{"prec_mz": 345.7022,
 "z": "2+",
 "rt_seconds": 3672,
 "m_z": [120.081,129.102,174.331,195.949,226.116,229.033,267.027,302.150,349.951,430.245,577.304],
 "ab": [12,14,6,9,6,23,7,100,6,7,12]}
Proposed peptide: MLGKGGK 0.30
Ions assigned:
302.15  b3
129.10  y1-H2O
430.25  b4

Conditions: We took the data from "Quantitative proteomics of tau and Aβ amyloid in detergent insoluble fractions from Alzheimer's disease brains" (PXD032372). In terms of species, the sample is from Homo sapiens. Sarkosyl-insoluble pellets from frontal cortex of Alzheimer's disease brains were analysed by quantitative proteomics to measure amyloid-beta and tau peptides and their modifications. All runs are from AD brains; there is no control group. Sample conditions: material: frontal cortex; clinical group: Alzheimer's disease. Digestion enzyme: trypsin. Data were collected with HCD fragmentation on Orbitrap Eclipse.